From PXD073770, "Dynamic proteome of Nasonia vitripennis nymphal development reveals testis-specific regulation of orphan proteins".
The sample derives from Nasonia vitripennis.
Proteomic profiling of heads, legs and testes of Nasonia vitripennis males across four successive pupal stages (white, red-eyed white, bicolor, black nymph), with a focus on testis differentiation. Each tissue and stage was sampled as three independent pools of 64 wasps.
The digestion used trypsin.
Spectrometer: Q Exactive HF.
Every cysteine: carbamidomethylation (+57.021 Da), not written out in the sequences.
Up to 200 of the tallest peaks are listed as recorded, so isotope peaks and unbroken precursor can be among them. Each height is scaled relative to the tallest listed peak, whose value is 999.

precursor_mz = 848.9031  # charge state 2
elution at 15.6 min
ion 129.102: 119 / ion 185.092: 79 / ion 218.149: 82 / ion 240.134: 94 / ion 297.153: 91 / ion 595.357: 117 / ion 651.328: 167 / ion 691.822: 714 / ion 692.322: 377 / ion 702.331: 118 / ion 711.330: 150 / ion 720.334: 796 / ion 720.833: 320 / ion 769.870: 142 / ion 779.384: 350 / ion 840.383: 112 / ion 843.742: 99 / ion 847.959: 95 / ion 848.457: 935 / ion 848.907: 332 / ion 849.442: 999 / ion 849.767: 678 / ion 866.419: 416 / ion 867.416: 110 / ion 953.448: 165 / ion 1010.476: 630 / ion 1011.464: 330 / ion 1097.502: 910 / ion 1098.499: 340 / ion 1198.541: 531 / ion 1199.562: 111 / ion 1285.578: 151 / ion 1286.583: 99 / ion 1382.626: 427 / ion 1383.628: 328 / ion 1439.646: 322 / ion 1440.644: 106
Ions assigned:
218.149 y2
651.328 y7
779.384 y9
866.419 y10
953.448 y11
1010.476 y12
1097.502 y13
1198.541 y14
1285.578 y15
1382.626 y16
691.822 y16++
1439.646 y17
720.334 y17++
769.870 y18++
129.102 y1-H2O
711.330 y17-H2O++
240.134 b3-H2O
297.153 b4-H2O
840.383 prec-NH3++
185.092 internal PS
692.322 y16++ isotope
720.833 y17++ isotope
867.416 y10 isotope
1098.499 y13 isotope
1286.583 y15 isotope
1383.628 y16 isotope
1440.644 y17 isotope
Proposed peptides: {"GTVGPSTSGSSGASTSSAAK": "firm, 99%"}
Modifications: none; Chemical formula: C66H113N21O31; Precursor error: +0.3 ppm; Share of listed intensity explained: 68%; Bond coverage: 12 of 19; Protein match: Uncharacterized protein (100677997, A0A7M7IVL4); Taxon: Nasonia vitripennis; Precursor neutral mass: 1695.792 Da; Residues the ladder does not order: G1-T2, G12-A13, S14-A18, A19-K20